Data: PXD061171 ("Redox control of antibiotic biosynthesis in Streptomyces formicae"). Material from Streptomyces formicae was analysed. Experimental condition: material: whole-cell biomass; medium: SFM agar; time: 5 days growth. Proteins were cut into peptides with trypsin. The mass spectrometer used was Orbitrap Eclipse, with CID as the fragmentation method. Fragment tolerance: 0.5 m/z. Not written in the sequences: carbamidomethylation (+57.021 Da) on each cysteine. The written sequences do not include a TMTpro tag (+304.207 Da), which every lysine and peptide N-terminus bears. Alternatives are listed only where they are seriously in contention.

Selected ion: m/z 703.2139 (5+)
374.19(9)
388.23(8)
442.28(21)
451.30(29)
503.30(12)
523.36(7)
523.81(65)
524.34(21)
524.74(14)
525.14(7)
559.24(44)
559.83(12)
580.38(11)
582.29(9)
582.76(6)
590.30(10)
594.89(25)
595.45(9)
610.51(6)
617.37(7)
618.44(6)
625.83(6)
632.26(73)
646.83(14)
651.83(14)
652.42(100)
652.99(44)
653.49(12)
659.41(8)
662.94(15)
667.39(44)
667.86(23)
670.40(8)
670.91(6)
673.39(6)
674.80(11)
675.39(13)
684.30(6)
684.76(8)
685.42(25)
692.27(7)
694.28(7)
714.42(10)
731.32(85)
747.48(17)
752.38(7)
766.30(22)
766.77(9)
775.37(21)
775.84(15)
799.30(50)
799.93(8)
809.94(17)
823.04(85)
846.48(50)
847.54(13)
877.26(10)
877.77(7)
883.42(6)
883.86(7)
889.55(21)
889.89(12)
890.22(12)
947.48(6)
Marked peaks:
mz,ion
451.30,y1 +K
523.81,y3^2+ +YK
594.89,y5^2+ +AA
652.42,y6^2+ +D
747.48,b4
846.48,b5 +V
731.32,b10^2+
947.48,b11^2+ +K
847.54,b5 isotope
Possible peptides:
  LTVEVPFEELKDSLDAAYKK (very high)
Mods: only the fixed ones
Formula: C137[13C]28H267N27[15N]8O46
Mass error: -0.0 ppm
Matched intensity: 31%
Cleavages seen: 8 of 19
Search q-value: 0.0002
Source protein: Trigger factor (tig, A0ABY3WR90)
Protein positions: 15-34
Taxon: Streptomyces formicae
Residues whose order the peaks leave open: L1-E4, P6-L10, D12-L14, Y18-K19